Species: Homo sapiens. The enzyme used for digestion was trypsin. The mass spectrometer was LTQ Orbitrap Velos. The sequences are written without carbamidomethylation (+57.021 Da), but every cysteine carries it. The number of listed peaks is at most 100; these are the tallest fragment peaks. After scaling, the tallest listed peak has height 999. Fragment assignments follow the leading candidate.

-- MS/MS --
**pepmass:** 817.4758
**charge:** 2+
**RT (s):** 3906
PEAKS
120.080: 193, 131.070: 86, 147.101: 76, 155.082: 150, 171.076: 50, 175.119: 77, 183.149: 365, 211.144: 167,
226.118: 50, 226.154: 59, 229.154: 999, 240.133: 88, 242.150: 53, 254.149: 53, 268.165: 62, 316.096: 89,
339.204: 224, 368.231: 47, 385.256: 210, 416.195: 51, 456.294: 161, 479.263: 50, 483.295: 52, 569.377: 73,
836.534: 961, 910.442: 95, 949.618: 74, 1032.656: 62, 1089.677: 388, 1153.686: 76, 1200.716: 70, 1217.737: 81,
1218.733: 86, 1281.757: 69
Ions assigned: {"175.119": "y1", "385.256": "y3", "456.294": "y4", "569.377": "y5", "836.534": "y8", "949.618": "y9", "1153.686": "y11", "240.133": "b3", "368.231": "y3-17", "1032.656": "y10-64", "1089.677": "y11-64", "1217.737": "y12-64", "268.165": "int(LPG)", "339.204": "int(PLQ)", "1218.733": "y12-64 M+1"}
Proposed sequence: AAPLQGM(ox)LPGLLAPLR
Confidence in the match: 99%
Alternative assignments: none in contention
Modified residues: oxidation on M7; Elemental formula: C74H128N20O19S; Calculated monoisotopic mass: 1632.9385 Da; Precursor mass error: -0.9 ppm; Bonds covered: 8 of 15